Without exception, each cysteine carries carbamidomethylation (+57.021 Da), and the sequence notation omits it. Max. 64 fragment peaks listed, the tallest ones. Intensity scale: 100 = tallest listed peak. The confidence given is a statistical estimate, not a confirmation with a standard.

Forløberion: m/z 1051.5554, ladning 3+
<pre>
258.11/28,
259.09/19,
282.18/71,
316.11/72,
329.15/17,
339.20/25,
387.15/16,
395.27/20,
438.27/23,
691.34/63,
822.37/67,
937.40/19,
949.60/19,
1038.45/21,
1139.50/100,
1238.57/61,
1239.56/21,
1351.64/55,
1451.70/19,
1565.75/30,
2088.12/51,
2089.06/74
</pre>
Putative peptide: AAGEELGPLAGVPLAIKDVLVTTDMPSTSGSR
Posterior probability: 90%
Modified residues: none
Formula: C136H230N36O47S
Monoisotopic mass: 3151.6435 Da
Neutral mass: 3151.644 Da
Stretches of unproven order: A1-E4, E5-V12, P13-K17, D18-V19, P26-R32
What each peak is:
691.34  y7
822.37  y8
937.40  y9
1038.45  y10
1139.50  y11
1238.57  y12
1351.64  y13
1565.75  y15
2088.12  y20
329.15  b4
258.11  int AGE
259.09  int EE
282.18  int PLA
316.11  int GEE
339.20  int GPLA
395.27  int PLAI
438.27  int PLAGV

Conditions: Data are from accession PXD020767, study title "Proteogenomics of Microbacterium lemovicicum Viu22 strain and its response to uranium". organism=Microbacterium sp. LEw-1055. The sample: strain: Viu22. Cleaved with trypsin. The mass spectrometer used for acquisition was Q Exactive HF.